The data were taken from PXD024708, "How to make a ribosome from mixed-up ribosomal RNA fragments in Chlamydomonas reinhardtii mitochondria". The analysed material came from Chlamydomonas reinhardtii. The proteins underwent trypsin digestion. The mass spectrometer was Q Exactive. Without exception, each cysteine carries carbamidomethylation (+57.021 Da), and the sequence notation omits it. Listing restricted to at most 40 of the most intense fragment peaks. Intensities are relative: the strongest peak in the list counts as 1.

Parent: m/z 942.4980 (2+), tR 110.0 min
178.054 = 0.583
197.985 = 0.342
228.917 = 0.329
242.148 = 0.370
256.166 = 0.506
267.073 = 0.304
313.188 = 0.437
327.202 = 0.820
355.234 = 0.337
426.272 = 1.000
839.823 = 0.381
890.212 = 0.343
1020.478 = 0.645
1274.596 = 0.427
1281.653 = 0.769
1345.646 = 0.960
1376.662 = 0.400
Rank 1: LAAVALPEVPAM[+15.9949]DAGSLSR
Probability: 90%
PTMs: oxidation on M12
Molecular formula: C81H138N22O27S
Theoretical neutral mass: 1882.9822 Da
Error: -0.4 ppm
Explained intensity: 48%
Backbone bonds with an ion: 5 of 18
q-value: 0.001
Source protein: Uncharacterized protein (CHLRE_14g615450v5, A0A2K3CXJ4)
Position in protein: 669-687
Species: Chlamydomonas reinhardtii
What each peak is: int(AAV) (242.15); b3 (256.17); int(AAVA) (313.19); b4 (355.23); b5 (426.27); y10 (1020.48); y13 (1345.65)